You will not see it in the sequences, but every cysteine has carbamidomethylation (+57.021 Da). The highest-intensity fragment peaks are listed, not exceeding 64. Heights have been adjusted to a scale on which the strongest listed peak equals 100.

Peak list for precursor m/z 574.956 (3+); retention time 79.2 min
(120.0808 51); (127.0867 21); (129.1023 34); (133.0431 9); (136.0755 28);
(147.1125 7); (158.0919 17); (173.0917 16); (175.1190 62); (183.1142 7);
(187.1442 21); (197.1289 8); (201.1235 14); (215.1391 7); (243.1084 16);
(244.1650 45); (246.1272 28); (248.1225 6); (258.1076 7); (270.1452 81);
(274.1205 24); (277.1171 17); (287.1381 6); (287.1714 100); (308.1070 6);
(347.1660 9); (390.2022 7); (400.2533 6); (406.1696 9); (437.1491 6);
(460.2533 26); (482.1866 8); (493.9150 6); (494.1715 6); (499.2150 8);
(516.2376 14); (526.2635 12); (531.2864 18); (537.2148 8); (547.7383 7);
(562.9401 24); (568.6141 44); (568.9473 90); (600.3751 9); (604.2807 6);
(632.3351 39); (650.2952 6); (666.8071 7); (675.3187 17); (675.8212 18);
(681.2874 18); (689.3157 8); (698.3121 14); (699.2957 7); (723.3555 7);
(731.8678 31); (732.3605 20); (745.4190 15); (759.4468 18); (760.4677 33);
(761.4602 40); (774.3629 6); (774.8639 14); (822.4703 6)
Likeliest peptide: YNQMIQEAITALGDR (99%)
PTMs: none | Theoretical neutral mass: 1721.8407 Da | Intensity explained: 25% | Bonds covered: 9 of 14 | Taxon: Dreissena polymorpha | Order not fixed by the main ion series: Y1-Q3, Q6-A8, G13-D14
Peak assignments: p-H2O+++ 568.9473 | y1 175.1190 | y6 632.3351 | imm Y 136.0755 | y4 460.2533 | y5 531.2864 | y1-NH3 158.0919 | y7 745.4190 | y3 347.1660 | b3 406.1696 | b4 537.2148 | b5 650.2952

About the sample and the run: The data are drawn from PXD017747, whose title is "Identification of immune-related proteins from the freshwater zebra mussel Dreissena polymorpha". Sample source (organism): Dreissena polymorpha. Enzymatic digestion was performed using trypsin. Instrument: Q Exactive HF.